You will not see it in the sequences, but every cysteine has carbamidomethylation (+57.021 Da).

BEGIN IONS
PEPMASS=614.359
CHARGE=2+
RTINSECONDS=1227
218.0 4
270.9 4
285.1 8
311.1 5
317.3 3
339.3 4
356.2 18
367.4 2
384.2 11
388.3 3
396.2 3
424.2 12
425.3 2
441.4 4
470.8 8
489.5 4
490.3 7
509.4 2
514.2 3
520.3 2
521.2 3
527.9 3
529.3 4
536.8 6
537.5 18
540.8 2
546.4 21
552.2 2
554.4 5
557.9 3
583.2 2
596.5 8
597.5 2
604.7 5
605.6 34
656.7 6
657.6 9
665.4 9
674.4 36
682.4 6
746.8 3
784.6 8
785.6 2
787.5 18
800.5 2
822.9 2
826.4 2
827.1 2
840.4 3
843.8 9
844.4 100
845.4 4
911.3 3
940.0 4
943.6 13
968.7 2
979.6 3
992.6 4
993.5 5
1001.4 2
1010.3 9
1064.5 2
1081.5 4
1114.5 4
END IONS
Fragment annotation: 844.4 y9; 674.4 y7; 605.6 p-H2O++; 546.4 y6; 787.5 y8; 356.2 a4; 537.5 b6-NH3; 943.6 y10; 424.2 b5-NH3; 384.2 b4; 665.4 b7-NH3; 285.1 b3; 682.4 b7; 554.4 b6; 993.5 b11-NH3; 218.0 y2; 992.6 b11-H2O; 845.4 y9 iso1; 441.4 b5; 1081.5 b12; 557.9 y12++; 840.4 b9; 388.3 y4; 317.3 y3; 1064.5 b12-NH3; 826.4 y9-H2O; 425.3 b5-NH3 iso1
Best candidate: IGNVGIQGTAVAK (0.99)
PTMs: none
Chemical formula: C53H94N16O17
Calculated mass: 1226.6983 Da
Cleavages seen: 10 of 12
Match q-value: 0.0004

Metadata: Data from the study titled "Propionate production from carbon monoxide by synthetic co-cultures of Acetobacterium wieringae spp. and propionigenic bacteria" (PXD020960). The study's record names Acetobacterium wieringae and Anaerotignum neopropionicum DSM 3847. Cleaved with trypsin. Recorded with CID fragmentation (instrument: LTQ Orbitrap). Fragment masses are of low resolution, good to about 0.5 m/z.